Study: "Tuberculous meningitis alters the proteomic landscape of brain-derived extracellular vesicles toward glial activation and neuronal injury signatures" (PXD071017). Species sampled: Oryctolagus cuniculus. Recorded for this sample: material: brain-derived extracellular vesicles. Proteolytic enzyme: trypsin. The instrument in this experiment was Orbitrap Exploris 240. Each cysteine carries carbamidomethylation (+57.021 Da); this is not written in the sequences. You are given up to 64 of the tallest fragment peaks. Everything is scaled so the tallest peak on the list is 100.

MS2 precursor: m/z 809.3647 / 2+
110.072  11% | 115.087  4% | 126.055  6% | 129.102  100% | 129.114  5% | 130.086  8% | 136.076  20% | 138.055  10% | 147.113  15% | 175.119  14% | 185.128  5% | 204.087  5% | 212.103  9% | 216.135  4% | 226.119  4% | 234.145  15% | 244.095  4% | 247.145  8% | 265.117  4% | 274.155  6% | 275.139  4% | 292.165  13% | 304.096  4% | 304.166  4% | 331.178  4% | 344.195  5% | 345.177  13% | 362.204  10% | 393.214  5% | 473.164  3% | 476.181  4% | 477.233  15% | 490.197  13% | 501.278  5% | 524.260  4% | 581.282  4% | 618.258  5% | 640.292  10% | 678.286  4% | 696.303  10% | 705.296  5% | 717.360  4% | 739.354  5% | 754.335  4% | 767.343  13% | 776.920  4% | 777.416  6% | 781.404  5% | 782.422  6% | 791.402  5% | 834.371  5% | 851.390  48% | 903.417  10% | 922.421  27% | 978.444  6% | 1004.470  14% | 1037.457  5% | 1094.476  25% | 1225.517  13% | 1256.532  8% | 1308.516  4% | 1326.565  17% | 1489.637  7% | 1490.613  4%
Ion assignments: 147.11 [y(1)] | 234.15 [y(2)] | 362.20 [y(3)] | 477.23 [y(4)] | 640.29 [y(5)] | 754.34 [y(6)] | 851.39 [y(7)] | 922.42 [y(8)] | 1037.46 [y(9)] | 1094.48 [y(10)] | 1225.52 [y(11)] | 1326.57 [y(12)] | 1489.64 [y(13)] | 292.17 [b(2)] | 393.21 [b(3)] | 524.26 [b(4)] | 581.28 [b(5)] | 696.30 [b(6)] | 767.34 [b(7)] | 978.44 [b(9)] | 1256.53 [b(11)] | 129.10 [y(1)-H2O] | 130.09 [y(1)-NH3] | 216.14 [y(2)-H2O] | 344.20 [y(3)-H2O] | 345.18 [y(3)-NH3] | 834.37 [y(7)-NH3] | 274.16 [b(2)-H2O] | 275.14 [b(2)-NH3] | 678.29 [b(6)-H2O] | 212.10 [internal PN] | 244.10 [internal DQ] | 265.12 [internal YT] | 304.10 [internal MGD] | 490.20 [internal PNYD] | 136.08 [immonium Y]
Rank 1: KYTMGDAPNYDQSK
Match probability: 99%
Other possibilities: none close
PTMs: none
Chemical formula: C69H104N18O25S
Theoretical neutral mass: 1616.7141 Da
Precursor error: +0.5 ppm
Share of listed intensity explained: 74%
Bond coverage: 13 of 13
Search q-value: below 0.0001